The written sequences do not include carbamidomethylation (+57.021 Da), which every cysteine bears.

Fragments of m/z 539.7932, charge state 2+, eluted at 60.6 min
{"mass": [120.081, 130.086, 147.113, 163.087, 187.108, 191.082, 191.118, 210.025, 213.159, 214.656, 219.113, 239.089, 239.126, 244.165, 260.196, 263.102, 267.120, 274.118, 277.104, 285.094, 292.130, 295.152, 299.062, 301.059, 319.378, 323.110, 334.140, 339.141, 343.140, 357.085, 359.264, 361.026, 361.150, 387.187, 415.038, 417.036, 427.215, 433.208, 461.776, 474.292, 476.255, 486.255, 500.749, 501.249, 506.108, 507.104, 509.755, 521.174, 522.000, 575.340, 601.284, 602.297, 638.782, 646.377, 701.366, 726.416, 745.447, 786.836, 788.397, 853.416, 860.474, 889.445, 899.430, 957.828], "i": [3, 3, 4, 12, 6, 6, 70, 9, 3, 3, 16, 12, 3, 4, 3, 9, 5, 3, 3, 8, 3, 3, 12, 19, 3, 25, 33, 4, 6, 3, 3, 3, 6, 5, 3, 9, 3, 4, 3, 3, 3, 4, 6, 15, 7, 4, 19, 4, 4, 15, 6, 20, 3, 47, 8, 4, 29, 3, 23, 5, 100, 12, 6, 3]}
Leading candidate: AFDVATDVIK
Reliability: 99%
Mods: none; Calculated monoisotopic mass: 1077.5706 Da; Error: +1.1 ppm; Species: Dehalococcoides mccartyi
Peak labels:
y1	147.113
y2	260.196
y3	359.264
y4	474.292
y5	575.340
y6	646.377
y7	745.447
y8	860.474
b2	219.113
b3	334.140
b4	433.208
y1-NH3	130.086
a2	191.118
int(VI)	213.159
int(FD)	263.102
int(DVAT)	387.187
F immonium	120.081

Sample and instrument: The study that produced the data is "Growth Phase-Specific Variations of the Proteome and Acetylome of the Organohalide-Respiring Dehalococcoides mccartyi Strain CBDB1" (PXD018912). The biological source of the sample is Dehalococcoides mccartyi CBDB1. The study examines how the proteome and the lysine acetylome of the organohalide-respiring bacterium Dehalococcoides mccartyi strain CBDB1 change across growth phases when it grows on 1,2,3-trichlorobenzene. Triplicate cultures were harvested in exponential and stationary phase. A second experiment also covered the inoculum and a control culture without electron acceptor, alongside transcript quantification of reductive dehalogenase genes. Digestion enzyme: trypsin.